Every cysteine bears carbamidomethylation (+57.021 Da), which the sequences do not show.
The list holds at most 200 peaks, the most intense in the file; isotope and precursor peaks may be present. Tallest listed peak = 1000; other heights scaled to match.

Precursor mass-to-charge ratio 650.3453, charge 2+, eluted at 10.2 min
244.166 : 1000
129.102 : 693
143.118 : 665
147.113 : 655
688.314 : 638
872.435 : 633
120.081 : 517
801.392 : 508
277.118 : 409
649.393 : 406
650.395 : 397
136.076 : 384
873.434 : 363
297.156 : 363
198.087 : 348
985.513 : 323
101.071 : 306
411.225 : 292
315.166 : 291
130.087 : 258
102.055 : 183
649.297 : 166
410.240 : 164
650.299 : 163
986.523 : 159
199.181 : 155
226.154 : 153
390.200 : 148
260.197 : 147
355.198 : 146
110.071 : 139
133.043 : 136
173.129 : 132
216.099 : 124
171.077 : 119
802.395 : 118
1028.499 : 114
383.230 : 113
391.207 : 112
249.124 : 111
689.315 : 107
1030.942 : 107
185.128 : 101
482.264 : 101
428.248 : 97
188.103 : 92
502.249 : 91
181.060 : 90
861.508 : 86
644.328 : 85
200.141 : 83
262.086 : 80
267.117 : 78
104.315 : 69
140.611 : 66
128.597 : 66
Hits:
1) QSVLALGEEEPK (99%)
Calculated monoisotopic mass: 1298.6718 Da; Explained intensity: 61%; Cleavages seen: 8 of 11; Neutral mass: 1298.676 Da; Residues the ladder does not order: Q1-S2, G7-E8
Fragment assignments: 101.071 = a1; 102.055 = imm(E); 129.102 = y1-H2O; 130.087 = y1-NH3; 147.113 = y1; 185.128 = LA internal; 188.103 = a2; 198.087 = b2-H2O; 216.099 = b2; 226.154 = y2-H2O; 244.166 = y2; 297.156 = b3-H2O; 315.166 = b3; 355.198 = y3-H2O; 410.240 = b4-H2O; 411.225 = b4-NH3; 428.248 = b4; 482.264 = b5-NH3; 502.249 = y4; 688.314 = y6; 689.315 = y6 isotope; 801.392 = y7; 802.395 = y7 isotope; 872.435 = y8; 873.434 = y8 isotope; 985.513 = y9; 986.523 = y9 isotope

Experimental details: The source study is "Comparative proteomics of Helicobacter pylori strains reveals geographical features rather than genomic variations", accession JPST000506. Sample details: organism: Helicobacter pylori. Cleavage enzyme: trypsin.